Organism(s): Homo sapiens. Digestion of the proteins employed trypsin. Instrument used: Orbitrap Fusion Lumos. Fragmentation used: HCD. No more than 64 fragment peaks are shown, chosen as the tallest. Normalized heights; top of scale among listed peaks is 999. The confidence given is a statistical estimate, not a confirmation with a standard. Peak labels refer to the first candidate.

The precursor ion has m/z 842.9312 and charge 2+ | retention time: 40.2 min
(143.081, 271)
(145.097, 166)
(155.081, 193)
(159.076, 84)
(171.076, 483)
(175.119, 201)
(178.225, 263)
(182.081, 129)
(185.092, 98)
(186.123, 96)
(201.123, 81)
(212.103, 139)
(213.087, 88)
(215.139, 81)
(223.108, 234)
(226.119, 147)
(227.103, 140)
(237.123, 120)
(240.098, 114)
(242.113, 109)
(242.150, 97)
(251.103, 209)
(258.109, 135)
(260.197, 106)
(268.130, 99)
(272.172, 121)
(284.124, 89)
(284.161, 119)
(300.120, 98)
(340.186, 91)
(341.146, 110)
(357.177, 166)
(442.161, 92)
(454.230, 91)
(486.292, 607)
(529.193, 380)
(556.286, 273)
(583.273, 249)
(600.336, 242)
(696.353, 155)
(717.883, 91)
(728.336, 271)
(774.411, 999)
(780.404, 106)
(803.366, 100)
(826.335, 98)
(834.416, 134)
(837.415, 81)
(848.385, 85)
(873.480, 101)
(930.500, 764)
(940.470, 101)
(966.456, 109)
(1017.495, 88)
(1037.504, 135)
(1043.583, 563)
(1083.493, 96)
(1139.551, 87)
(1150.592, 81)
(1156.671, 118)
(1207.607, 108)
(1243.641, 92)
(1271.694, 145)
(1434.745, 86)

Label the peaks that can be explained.
y1 175.12
y7 774.41
y8 873.48
y9 930.50
y10 1043.58
y11 1156.67
y12 1271.69
y13++ 717.88
b2 251.10
b4 529.19
a2 223.11
p-NH3++ 834.42
internal YYD 442.16

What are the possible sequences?
1. SYYDILGVPKSASER (99%)

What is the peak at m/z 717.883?
Peak at m/z 717.883, assigned y13++: the last 13 residues (YDILGVPKSASER), charge 2+.

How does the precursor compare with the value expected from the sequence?
The calculated m/z comes out at 842.9307, for an error of +0.6 ppm.

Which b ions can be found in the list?
b2 and b4.